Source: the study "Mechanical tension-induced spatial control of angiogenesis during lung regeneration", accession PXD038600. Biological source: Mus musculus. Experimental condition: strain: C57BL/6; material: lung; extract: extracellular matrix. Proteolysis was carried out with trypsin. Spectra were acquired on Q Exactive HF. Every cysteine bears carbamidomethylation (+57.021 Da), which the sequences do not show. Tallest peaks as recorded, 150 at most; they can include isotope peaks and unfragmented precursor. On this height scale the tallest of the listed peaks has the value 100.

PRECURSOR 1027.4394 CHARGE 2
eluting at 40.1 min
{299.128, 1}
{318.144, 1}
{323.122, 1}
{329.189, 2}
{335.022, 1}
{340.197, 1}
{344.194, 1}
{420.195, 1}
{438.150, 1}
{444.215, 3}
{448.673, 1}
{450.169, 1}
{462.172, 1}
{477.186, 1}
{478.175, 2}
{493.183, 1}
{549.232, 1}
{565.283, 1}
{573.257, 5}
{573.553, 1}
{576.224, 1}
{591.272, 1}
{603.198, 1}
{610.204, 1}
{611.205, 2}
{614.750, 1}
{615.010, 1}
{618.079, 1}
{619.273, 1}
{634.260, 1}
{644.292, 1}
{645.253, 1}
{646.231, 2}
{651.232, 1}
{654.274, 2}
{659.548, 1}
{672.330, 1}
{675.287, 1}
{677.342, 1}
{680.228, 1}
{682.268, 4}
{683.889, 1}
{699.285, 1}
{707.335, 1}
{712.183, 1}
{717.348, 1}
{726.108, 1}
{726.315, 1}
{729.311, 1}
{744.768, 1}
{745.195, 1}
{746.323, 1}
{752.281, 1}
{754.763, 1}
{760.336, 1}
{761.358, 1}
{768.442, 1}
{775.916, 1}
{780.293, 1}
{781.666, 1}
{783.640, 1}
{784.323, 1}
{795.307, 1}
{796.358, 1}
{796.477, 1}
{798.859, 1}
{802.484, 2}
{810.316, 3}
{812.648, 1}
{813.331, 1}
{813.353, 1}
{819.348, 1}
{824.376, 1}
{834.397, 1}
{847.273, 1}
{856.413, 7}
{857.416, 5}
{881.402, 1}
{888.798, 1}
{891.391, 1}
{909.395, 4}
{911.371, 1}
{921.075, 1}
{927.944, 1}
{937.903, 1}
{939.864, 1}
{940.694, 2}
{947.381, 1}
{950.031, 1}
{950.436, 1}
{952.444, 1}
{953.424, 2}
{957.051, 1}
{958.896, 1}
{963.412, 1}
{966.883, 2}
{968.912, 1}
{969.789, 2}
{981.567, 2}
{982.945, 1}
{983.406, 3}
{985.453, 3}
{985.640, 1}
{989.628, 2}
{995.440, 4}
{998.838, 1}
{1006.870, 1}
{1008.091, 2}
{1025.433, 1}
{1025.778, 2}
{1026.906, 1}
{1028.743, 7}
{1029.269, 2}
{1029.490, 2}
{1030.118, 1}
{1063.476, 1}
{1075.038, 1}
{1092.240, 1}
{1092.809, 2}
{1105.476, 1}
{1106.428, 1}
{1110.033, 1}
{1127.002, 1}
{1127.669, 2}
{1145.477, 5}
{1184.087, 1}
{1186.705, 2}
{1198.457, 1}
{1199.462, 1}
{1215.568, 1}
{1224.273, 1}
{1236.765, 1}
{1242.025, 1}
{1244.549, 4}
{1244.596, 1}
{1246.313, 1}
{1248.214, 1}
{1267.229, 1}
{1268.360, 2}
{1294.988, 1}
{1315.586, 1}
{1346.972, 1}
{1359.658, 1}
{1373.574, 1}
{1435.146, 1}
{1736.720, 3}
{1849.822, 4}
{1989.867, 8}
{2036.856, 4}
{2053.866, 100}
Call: GM[Oxidation]LCGFGAVCEPSVEDPGR
Certainty: confident, 99%
Modifications: oxidation on M2
Formula: C84H132N24O30S3
Bond coverage: 14 of 18
Protein: Agrin (Agrn, A2ASQ1)
Fragment annotation: 318.144 b3+ | 329.189 y3+ | 444.215 y4+ | 478.175 b4+ | 573.257 y5+ | 654.274 a6+ | 672.330 y6+ | 675.287 b7-CH4SO+ | 682.268 b6+ | 746.323 b8-CH4SO+ | 760.336 y14++ | 810.316 b8+ | 856.413 y8+ | 857.416 y8+ M+1 | 891.391 b9-H2O+ | 909.395 b9+ | 985.453 y9+ | 995.440 precursor-CH4SO++ | 1145.477 y10+ | 1198.457 b11+ | 1199.462 b11+ M+1 | 1244.549 y11+ | 1315.586 y12+ | 1736.720 y16+ | 1849.822 y17+ | 2053.866 precursor+